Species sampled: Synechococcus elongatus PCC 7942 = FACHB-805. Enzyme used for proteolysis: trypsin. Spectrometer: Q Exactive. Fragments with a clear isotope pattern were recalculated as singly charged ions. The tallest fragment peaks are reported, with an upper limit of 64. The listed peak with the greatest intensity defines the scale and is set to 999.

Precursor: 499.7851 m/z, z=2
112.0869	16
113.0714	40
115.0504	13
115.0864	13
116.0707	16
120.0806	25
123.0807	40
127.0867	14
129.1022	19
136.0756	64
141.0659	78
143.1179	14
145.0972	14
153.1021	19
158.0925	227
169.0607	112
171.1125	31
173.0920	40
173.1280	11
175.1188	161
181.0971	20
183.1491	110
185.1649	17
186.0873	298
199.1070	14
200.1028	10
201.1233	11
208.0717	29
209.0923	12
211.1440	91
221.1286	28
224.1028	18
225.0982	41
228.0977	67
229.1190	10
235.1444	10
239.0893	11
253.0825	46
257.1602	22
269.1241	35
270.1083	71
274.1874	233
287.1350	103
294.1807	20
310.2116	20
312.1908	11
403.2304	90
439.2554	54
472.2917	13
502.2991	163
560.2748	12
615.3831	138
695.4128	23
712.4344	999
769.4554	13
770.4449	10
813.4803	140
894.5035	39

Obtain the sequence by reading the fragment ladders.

A neutral mass of 997.556 Da follows from the precursor at m/z 499.7851 with charge 2+.

y ladder from the C-terminus, baseline water + proton = 19.018:
y1 175.1188: +156.1010 = R
y2 274.1874: +99.0686 = V
y3 403.2304: +129.0430 = E
y4 502.2991: +99.0687 = V
y5 615.3831: +113.0840 = L/I
y6 712.4344: +97.0513 = P
y7 813.4803: +101.0459 = T
Final y -> MH+: 185.08 = a gap (could be A + N, or G + Q, in either order)

b ladder as read from the N-terminus, with a proton (1.007) as the base:
b2 186.0873: +185.0800 = a gap (could be A + N, or G + Q, in either order)
b3 287.1350: +101.0477 = T

Sequence with mass gaps: <185.0800>TPLVEVR. L stands for leucine or isoleucine, which have the same mass.

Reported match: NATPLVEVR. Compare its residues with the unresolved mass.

The gap of 185.0800 is NA, calculated 185.080.
The whole peptide comes to 997.556 Da, against 997.556 measured.

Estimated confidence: almost certain
Assigned peaks:
112.0869 → R-NH3 immonium
145.0972 → AT-CO internal
158.0925 → a2
169.0607 → b2-NH3
171.1125 → TP-CO internal
173.0920 → AT internal
175.1188 → y1
181.0971 → TP-H2O internal
183.1491 → PL-CO internal
186.0873 → b2
199.1070 → TP internal
201.1233 → VE-CO internal
211.1440 → PL internal
229.1190 → VE internal
257.1602 → y2-NH3
269.1241 → b3-H2O
270.1083 → b3-NH3
274.1874 → y2
287.1350 → b3
294.1807 → TPL-H2O internal
310.2116 → PLV internal
312.1908 → TPL internal
403.2304 → y3
439.2554 → PLVE internal
502.2991 → y4
615.3831 → y5
695.4128 → y6-NH3
712.4344 → y6
813.4803 → y7